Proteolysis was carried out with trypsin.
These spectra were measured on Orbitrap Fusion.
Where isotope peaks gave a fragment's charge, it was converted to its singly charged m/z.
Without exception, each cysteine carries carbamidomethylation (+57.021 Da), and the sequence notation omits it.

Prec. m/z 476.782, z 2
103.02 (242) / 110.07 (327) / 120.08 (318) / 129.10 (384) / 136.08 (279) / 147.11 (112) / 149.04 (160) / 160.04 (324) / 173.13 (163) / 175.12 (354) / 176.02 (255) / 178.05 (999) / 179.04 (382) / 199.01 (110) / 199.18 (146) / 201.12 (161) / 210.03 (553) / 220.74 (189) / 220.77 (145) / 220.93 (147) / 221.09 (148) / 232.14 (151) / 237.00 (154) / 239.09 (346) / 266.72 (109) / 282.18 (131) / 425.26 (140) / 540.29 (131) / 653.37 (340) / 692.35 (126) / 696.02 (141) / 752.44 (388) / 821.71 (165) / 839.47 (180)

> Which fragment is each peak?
[(175.12, "y_1 +R"), (425.26, "y_3 +LH"), (540.29, "y_4 +D"), (653.37, "y_5 +I"), (752.44, "y_6 +V"), (839.47, "y_7 +S"), (201.12, "b_2 +LS"), (282.18, "b_3-H2O"), (173.13, "a_2"), (110.07, "imm(H)")]

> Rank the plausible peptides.
LSVIDLHR
Estimated confidence: 99%
Close rivals: none in contention

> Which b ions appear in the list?
b2.